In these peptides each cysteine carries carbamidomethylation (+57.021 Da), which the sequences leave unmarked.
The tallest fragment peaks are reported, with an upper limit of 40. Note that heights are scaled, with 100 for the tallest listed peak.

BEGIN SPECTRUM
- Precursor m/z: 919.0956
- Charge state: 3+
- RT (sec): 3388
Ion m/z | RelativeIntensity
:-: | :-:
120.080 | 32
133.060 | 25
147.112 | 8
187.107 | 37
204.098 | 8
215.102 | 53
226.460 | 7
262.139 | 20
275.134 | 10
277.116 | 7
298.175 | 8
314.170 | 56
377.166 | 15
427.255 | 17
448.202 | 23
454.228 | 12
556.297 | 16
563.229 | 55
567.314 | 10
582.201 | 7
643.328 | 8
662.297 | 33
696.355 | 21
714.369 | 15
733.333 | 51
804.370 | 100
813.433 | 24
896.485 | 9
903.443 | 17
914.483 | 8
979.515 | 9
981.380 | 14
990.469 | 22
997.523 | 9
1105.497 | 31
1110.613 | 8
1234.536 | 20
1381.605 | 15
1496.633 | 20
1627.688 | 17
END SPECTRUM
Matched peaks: {"147.11": "y1", "262.14": "y2", "377.17": "y3", "448.20": "y4", "563.23": "y5", "662.30": "y6", "733.33": "y7", "804.37": "y8", "903.44": "y9", "990.47": "y10", "1105.50": "y11", "1234.54": "y12", "1381.61": "y13", "1496.63": "y14", "1627.69": "y15", "215.10": "b2", "314.17": "b3", "427.26": "b4", "556.30": "b5", "643.33": "b6", "714.37": "b7", "813.43": "b8", "914.48": "b9", "696.36": "b7-H2O", "997.52": "b10-H2O", "187.11": "a2", "277.12": "internal FE", "120.08": "imm F"}
First choice: DVVLESAVTTIMDFEDSVAAVDADDK
Probability correct: 0.99
Monoisotopic mass: 2754.2793 Da
Mass error: -5.2 ppm
Neutral mass: 2754.265 Da
Stretches of unproven order: D1-V2, T10-I11

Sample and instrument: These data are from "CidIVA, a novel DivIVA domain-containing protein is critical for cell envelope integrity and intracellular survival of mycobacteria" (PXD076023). Experimental condition: organism: Mycobacterium smegmatis; material: cell lysate immunoprecipitate; treatment: anti-FLAG pull-down; time: 12 h growth. Cleaved with trypsin. Acquisition details: instrument orbitrap, fragmentation HCD.